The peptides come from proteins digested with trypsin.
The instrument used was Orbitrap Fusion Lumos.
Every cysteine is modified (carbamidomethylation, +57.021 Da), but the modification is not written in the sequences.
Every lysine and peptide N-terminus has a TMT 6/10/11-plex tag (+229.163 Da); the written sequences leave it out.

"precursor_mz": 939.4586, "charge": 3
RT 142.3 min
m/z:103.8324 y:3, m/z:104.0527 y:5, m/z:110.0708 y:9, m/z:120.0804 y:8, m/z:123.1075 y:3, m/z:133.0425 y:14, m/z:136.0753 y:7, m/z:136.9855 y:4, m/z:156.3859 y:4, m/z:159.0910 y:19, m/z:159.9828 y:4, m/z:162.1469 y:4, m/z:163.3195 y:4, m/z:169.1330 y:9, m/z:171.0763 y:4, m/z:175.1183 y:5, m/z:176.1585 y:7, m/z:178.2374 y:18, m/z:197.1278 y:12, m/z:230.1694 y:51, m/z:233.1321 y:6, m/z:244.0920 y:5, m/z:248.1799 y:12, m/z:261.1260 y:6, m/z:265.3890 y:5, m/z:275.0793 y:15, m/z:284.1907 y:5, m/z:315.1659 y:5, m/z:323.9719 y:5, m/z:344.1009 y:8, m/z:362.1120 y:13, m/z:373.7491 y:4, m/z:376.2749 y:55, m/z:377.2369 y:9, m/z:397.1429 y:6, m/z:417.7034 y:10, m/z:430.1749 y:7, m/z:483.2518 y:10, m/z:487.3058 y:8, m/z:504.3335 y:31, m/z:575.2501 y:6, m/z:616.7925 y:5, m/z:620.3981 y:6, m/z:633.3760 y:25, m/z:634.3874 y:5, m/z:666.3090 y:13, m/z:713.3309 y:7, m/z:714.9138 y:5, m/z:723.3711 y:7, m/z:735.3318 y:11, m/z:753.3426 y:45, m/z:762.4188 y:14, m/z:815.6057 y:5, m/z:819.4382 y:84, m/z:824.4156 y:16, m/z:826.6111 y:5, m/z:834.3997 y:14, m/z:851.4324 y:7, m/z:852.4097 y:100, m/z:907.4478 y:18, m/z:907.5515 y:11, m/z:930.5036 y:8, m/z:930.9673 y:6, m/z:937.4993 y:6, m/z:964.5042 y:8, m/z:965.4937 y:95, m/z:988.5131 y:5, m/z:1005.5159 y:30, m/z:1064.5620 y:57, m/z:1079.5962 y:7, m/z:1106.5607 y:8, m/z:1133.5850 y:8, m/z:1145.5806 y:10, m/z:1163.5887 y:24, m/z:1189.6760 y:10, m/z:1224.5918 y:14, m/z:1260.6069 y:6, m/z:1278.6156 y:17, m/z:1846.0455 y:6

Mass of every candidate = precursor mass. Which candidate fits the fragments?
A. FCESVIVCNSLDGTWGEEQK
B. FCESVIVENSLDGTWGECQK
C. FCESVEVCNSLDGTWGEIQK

Choose A, FCESVIVCNSLDGTWGEEQK. How many b and y ions does each candidate match? 16 for A, 8 for B and 6 for C.

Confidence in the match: 99%
Assigned peaks: b5 = 852.4097; b6 = 965.4937; y5 = 819.4382; b7 = 1064.5620; y1 = 376.2749; intact tag = 230.1694; b4 = 753.3426; y2 = 504.3335; y6 = 1005.5159; y3 = 633.3760; y8 = 1163.5887; imm W = 159.0910; y9 = 1278.6156; a5 = 824.4156; CN internal = 275.0793; imm C(cam) = 133.0425; y4 = 762.4188; b8 = 1224.5918; b5-H2O = 834.3997; CNS internal = 362.1120; b3 = 666.3090; b4-H2O = 735.3318; y8-H2O = 1145.5806; b1 = 377.2369; imm F = 120.0804; CNS-H2O internal = 344.1009; y7 = 1106.5607; y2-NH3 = 487.3058; a6 = 937.4993; y9-H2O = 1260.6069; NSL internal = 315.1659